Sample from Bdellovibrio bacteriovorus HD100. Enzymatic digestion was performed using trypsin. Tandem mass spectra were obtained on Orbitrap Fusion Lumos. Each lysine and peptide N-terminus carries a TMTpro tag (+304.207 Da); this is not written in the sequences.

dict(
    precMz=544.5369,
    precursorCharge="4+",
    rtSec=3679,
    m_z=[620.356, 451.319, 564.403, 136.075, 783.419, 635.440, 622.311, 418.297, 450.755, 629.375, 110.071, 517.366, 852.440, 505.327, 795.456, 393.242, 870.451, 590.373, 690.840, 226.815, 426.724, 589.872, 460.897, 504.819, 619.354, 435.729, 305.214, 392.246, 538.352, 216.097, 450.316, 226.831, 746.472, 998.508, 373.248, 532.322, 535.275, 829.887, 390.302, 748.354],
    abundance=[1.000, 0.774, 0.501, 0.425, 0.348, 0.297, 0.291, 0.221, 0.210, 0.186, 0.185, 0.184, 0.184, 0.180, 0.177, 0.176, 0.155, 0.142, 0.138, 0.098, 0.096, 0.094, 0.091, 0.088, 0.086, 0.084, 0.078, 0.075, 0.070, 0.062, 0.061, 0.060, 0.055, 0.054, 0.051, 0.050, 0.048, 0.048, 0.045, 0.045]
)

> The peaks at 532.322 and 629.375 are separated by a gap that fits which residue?
The peaks are 97.053 apart, matching proline (P) with residue mass 97.053.

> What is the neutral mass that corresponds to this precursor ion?
It comes to 2174.118 Da, via (m/z − 1.00728) × 4.

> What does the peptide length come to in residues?
The peptide has 16 residues.

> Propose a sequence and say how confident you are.
LVYDHGGNDDRPPLFR (confidence 0.99)

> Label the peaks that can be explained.
532.322: y4, 629.375: y5, 393.242: y6^2, 450.755: y7^2, 622.311: y11^2, 690.840: y12^2, 460.897: y12^3, 748.354: y13^2, 829.887: y14^2, 418.297: b1, 517.366: b2, 795.456: b4, 998.508: y8-17, 390.302: a1, 110.071: imm(H), 136.075: imm(Y), 305.214: tag ion